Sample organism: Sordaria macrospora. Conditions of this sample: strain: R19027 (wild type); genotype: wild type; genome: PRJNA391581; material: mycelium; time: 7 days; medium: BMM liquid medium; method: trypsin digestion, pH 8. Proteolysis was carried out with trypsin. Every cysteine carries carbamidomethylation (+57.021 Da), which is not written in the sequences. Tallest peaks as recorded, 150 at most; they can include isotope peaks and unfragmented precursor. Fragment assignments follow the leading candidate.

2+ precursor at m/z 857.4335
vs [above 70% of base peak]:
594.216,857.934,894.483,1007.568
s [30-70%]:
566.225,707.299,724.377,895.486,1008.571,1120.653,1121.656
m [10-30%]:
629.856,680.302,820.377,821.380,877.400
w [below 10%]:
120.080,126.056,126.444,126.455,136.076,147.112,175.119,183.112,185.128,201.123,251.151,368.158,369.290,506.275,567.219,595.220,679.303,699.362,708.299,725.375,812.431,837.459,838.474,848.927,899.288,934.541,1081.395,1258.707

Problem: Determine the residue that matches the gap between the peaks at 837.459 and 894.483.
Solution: The residue mass of glycine (G) is 57.021, which matches the gap of 57.024.

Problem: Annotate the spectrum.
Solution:
| m/z | ion |
|---|---|
| 175.119 | y1 |
| 506.275 | y4 |
| 724.377 | y6 |
| 837.459 | y7 |
| 894.483 | y8 |
| 1007.568 | y9 |
| 1120.653 | y10 |
| 594.216 | b5 |
| 707.299 | b6 |
| 820.377 | b7 |
| 877.400 | b8 |
| 679.303 | a6 |
| 848.927 | precursor-NH3++ |
| 251.151 | int HL |
| 368.158 | int TEH |
| 120.080 | imm(F) |
| 595.220 | b5 isotope |
| 708.299 | b6 isotope |
| 725.375 | y6 isotope |
| 821.380 | b7 isotope |
| 895.486 | y8 isotope |
| 1008.571 | y9 isotope |
| 1121.656 | y10 isotope |

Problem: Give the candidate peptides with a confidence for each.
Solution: (-17.03)-QDTEHLLGIFASMLR
How sure: 99%

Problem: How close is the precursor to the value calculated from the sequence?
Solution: The error is -1.8 ppm, given a calculated m/z of 857.4351.

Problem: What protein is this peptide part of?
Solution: Beta-catenin-like protein 1 N-terminal domain-containing protein (SMACR_08676, A0A8S8ZMN8), residues 453 to 467.

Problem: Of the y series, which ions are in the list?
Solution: y1, y4, y6, y7, y8, y9 and y10.

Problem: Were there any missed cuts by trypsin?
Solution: The peptide contains none.